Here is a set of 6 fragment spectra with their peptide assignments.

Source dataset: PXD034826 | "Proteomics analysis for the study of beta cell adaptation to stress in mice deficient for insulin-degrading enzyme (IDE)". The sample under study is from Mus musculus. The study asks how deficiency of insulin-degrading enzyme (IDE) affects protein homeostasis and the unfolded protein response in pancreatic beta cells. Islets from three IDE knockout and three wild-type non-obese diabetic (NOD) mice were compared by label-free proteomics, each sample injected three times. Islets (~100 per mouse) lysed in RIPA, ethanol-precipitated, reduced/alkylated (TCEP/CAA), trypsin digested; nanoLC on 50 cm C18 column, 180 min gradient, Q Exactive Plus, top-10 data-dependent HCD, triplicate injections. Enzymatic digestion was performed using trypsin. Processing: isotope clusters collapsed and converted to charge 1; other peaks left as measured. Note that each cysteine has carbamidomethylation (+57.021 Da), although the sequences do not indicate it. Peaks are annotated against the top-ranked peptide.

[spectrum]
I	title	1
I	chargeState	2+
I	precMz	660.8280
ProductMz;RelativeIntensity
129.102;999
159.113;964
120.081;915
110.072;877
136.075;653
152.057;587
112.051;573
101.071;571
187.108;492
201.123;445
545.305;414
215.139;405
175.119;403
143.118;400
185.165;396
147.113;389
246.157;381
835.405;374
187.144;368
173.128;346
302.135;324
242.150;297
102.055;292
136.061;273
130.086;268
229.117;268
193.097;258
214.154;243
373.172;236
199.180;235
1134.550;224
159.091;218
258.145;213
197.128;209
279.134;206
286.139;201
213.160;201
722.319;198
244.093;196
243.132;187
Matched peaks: 129.102 y(1)-H2O+ | 159.113 a(2)+ | 187.108 b(2)+ | 147.113 y(1)+ | 835.405 y(7)+ | 302.135 b(3)+ | 102.055 imm(E) | 130.086 y(1)-NH3+ | 373.172 b(4)+ | 1134.550 y(10)+ | 258.145 y(2)-H2O+ | 286.139 int VDA | 722.319 y(6)+
Candidate: SVDAILEESTEK - 99%

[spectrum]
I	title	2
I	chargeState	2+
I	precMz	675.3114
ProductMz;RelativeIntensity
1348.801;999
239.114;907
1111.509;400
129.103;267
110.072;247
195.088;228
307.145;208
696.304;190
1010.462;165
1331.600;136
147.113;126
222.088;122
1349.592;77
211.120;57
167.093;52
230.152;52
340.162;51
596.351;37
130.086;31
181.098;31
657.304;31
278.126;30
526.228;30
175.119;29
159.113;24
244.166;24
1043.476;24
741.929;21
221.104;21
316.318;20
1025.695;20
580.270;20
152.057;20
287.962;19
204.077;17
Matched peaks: 239.114 b(2)+ | 1111.509 y(9)+ | 129.103 y(1)-H2O+ | 110.072 imm(H) | 307.145 y(2)+ | 696.304 y(5)+ | 1010.462 y(8)+ | 147.113 y(1)+ | 211.120 a(2)+ | 340.162 b(3)+ | 130.086 y(1)-NH3+ | 526.228 b(5)+ | 1043.476 b(9)+ | 221.104 b(2)-H2O+
Candidate: THTGEKPYECK - 99%

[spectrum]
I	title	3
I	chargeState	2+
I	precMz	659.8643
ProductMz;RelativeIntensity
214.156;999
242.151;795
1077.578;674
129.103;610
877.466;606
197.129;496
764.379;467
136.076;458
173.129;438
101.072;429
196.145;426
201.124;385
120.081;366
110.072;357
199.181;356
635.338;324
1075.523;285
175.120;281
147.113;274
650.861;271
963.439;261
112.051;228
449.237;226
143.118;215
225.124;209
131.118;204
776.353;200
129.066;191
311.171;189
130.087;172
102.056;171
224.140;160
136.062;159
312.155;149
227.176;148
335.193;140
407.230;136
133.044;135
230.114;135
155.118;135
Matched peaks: 214.156 a(2)+ | 242.151 b(2)+ | 1077.578 y(10)+ | 129.103 y(1)-H2O+ | 877.466 y(8)+ | 764.379 y(7)+ | 173.129 int IS-CO | 101.072 a(1)+ | 201.124 int IS | 199.181 int IL-CO | 635.338 y(6)+ | 147.113 y(1)+ | 650.861 precursor-H2O++ | 449.237 y(4)+ | 225.124 b(2)-NH3+ | 311.171 b(3)-H2O+ | 130.087 y(1)-NH3+ | 102.056 imm(E) | 224.140 b(2)-H2O+ | 312.155 b(3)-NH3+ | 227.176 int IL | 335.193 y(3)+
Candidate: QISILESVNTSK - 99%

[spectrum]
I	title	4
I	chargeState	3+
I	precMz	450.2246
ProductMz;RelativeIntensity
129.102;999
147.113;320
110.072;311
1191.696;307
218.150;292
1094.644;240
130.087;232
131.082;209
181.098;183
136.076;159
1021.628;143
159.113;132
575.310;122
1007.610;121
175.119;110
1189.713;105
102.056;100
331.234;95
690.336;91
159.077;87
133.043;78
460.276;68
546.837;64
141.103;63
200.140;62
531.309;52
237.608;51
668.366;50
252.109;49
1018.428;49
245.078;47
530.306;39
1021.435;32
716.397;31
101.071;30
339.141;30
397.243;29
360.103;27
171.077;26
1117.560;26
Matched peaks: 129.102 y(1)-H2O+ | 147.113 y(1)+ | 218.150 y(2)+ | 130.087 y(1)-NH3+ | 575.310 y(5)+ | 102.056 imm(E) | 331.234 y(3)+ | 690.336 y(6)+ | 460.276 y(4)+ | 200.140 b(2)+ | 1018.428 b(9)+ | 1021.435 y(9)+ | 360.103 int DDE
Candidate: AKKDDTDDEIAK - 99%

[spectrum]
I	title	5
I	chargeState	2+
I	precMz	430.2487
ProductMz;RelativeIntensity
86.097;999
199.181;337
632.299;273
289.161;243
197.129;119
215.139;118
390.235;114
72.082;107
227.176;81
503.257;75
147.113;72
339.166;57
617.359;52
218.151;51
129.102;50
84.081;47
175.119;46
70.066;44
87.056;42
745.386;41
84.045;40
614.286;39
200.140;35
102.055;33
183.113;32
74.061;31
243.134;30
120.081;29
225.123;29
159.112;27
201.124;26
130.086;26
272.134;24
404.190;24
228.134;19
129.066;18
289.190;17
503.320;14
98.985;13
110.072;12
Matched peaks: 86.097 imm(L/I) | 215.139 a(2)+ | 390.235 y(4)+ | 147.113 y(1)+ | 339.166 b(3)-H2O+ | 617.359 y(6)+ | 218.151 y(2)+ | 129.102 y(1)-H2O+ | 84.081 imm(K-NH3) | 87.056 imm(N) | 84.045 imm(E-H2O) | 200.140 y(2)-H2O+ | 102.055 a(1)+ | 74.061 imm(T) | 243.134 b(2)+ | 225.123 b(2)-H2O+ | 201.124 y(2)-NH3+ | 130.086 y(1)-NH3+ | 228.134 int LN | 289.190 y(3)+ | 503.320 y(5)+
Candidate: ELNITAAK - 98%

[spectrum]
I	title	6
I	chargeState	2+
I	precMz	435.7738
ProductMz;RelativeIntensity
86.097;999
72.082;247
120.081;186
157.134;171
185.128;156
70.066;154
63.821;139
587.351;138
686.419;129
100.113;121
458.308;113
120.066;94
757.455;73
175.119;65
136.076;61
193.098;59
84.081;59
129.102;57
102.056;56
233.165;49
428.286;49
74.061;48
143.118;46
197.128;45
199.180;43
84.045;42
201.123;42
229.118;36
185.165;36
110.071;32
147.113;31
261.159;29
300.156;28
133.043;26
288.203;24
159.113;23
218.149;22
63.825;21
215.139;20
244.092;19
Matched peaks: 86.097 imm(L/I) | 72.082 imm(V) | 157.134 a(2)+ | 185.128 b(2)+ | 587.351 y(5)+ | 686.419 y(6)+ | 458.308 y(4)+ | 757.455 y(7)+ | 175.119 y(1)+ | 102.056 imm(E) | 84.045 imm(E-H2O) | 201.123 int VE-CO | 229.118 int VE | 300.156 int AVE | 288.203 y(2)+
Candidate: LAVEAVLR - 95%